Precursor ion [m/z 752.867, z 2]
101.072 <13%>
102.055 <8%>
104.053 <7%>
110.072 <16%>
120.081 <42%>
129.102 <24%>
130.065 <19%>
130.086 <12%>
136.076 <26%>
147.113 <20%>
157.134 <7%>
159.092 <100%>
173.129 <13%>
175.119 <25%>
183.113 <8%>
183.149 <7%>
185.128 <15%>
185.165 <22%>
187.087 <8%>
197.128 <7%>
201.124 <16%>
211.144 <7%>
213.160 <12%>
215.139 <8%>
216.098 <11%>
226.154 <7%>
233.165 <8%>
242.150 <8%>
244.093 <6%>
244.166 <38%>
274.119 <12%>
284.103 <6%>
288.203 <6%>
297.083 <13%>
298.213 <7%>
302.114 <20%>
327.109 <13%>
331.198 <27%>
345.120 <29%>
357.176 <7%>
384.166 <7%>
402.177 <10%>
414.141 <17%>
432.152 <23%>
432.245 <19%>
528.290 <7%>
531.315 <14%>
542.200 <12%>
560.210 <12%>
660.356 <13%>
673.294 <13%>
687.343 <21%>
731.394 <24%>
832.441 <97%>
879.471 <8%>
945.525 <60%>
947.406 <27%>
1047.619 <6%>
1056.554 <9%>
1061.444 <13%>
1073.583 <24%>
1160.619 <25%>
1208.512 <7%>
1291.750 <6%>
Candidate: (carb)-DWSQITAEVTSPK (0.99)
Modified residues: carbamylation on the N-terminus
Molecular formula: C65H101N17O24
Calculated mass: 1503.7205 Da
Matched intensity: 67%
Cleavages seen: 11 of 12
Taxon: Homo sapiens
Observed mass: 1503.719 Da
Order taken from the database: D1-W2
Matched peaks: 101.07: imm. Q | 102.06: imm. E | 129.10: y_1-H2O | 130.09: y_1-NH3 | 147.11: y_1 | 159.09: imm. W | 173.13: int VT-CO | 183.11: int VT-H2O | 197.13: int IT-H2O | 201.12: int VT | 215.14: int IT | 216.10: int SQ | 226.15: y_2-H2O | 242.15: int QI | 244.17: y_2 | 274.12: int WS | 327.11: b_2-H2O | 331.20: y_3 | 345.12: b_2 | 384.17: int WSQ-H2O | 402.18: int WSQ | 414.14: b_3-H2O | 432.15: b_3 | 432.25: y_4 | 528.29: y_10-H2O++ | 531.32: y_5 | 542.20: b_4-H2O | 560.21: b_4 | 660.36: y_6 | 673.29: b_5 | 731.39: y_7 | 832.44: y_8 | 945.53: y_9 | 1056.55: y_10-NH3 | 1073.58: y_10 | 1160.62: y_11

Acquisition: The sample was obtained from Homo sapiens. Experimental condition: material: kidney tissue; method: LC-MS/MS, Q Exactive HF. Protease for the digest: trypsin. Fragmented by HCD.